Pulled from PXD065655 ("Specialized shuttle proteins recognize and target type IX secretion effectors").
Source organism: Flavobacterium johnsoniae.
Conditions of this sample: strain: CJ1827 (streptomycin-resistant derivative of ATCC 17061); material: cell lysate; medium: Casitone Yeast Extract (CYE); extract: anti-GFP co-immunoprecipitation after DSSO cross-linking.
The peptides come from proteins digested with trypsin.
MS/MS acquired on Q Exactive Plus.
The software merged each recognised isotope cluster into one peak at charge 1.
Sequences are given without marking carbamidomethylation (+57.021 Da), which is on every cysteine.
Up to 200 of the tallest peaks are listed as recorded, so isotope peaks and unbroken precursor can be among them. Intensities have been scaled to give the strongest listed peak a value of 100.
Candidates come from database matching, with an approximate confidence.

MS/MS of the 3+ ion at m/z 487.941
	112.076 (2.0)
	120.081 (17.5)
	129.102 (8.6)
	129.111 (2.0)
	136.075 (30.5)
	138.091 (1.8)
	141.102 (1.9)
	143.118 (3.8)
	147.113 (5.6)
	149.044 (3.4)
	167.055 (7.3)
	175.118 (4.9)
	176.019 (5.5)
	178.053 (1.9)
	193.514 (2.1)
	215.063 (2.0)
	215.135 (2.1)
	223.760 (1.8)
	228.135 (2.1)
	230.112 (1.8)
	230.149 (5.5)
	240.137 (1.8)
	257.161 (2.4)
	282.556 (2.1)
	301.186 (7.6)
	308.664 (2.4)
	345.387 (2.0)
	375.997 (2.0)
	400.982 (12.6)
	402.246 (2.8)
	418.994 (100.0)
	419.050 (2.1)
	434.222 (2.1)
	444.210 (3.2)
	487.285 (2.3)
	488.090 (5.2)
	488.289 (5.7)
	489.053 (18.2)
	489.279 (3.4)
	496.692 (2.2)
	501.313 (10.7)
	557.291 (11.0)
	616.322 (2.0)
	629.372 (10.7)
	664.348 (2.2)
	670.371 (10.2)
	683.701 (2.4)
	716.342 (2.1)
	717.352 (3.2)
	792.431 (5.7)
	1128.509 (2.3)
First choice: KEDAIIYQVNIR, almost certain, 99%
Modifications: none; Bonds covered: 7 of 11; Organism: Flavobacterium johnsoniae; Order not fixed by the main ion series: K1-A4, N10-I11
Peak assignments: 136.075 immonium Y, 175.118 y1, 230.149 a2, 240.137 b2-H2O, 402.246 y3, 444.210 b4, 501.313 y4, 557.291 b5, 629.372 y5, 670.371 b6, 792.431 y6